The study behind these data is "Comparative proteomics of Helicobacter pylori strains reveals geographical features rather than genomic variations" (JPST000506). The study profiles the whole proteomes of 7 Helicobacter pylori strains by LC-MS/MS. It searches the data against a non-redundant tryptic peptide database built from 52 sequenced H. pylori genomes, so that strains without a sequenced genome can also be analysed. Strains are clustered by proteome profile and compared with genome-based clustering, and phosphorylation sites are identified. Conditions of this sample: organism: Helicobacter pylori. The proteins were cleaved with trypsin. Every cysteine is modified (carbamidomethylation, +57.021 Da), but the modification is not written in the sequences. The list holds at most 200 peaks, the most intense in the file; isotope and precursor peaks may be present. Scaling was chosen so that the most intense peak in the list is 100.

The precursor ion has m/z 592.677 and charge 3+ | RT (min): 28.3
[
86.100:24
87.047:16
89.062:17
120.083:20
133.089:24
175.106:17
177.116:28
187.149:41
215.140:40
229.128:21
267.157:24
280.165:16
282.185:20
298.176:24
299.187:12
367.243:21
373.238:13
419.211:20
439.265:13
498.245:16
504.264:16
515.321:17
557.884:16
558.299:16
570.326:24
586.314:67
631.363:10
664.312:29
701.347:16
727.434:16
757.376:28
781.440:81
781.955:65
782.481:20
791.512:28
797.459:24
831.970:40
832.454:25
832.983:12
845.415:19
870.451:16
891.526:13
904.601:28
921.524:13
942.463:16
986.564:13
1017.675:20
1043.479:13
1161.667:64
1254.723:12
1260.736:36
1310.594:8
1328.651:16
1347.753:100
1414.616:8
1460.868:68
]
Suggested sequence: ITTLSVASLFAEVIRR
Est. probability: 90%
Lower-ranked matches: none found
Calculated monoisotopic mass: 1775.0305 Da; Bond coverage: 6 of 15; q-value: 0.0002; Protein match: Ribose-phosphate pyrophosphokinase (prs, Q9ZLA1); Measured neutral mass: 1775.009 Da; Order not fixed by the main ion series: A7-R16
Peak assignments: 120.083 F immonium, 215.140 b2, 298.176 b3-H2O, 781.440 y14²⁺, 831.970 y15²⁺, 986.564 y8-NH3, 1161.667 y10, 1260.736 y11, 1347.753 y12, 1460.868 y13